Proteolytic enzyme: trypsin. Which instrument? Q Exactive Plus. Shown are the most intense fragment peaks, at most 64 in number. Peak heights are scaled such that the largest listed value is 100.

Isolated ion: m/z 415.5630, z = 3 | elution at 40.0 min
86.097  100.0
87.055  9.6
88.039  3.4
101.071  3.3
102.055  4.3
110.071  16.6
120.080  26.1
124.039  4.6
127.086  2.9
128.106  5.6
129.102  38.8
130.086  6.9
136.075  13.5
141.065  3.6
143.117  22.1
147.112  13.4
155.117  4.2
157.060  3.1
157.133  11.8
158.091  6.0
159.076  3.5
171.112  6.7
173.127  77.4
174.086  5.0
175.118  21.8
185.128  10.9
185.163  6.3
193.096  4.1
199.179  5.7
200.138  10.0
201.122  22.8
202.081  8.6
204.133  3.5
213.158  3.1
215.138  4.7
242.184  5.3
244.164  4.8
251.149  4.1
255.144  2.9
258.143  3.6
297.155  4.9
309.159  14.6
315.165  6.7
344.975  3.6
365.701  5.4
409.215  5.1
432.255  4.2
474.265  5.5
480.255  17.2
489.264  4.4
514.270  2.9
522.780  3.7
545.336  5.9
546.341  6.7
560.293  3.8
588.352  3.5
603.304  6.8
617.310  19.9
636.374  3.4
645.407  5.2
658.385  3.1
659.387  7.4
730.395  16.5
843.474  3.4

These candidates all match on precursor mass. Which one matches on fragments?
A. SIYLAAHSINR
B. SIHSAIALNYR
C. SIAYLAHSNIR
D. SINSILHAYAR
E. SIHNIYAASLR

D
Matched b and y ions per candidate: 3 for A, 3 for B, 3 for C, 11 for D and 3 for E.

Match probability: 0.99
Fragment assignments: 86.097 = L/I immonium, 173.127 = a2, 201.122 = b2, 175.118 = y1, 617.310 = y5, 480.255 = y4, 110.071 = H immonium, 730.395 = y6, 309.159 = y5²⁺, 136.075 = Y immonium, 87.055 = N immonium, 202.081 = NS internal, 315.165 = b3, 158.091 = y1-NH3, 365.701 = y6²⁺, 409.215 = y3, 174.086 = NS-CO internal, 297.155 = b3-H2O, 251.149 = LH internal, 522.780 = y9²⁺, 843.474 = y7, 514.270 = y9-NH3²⁺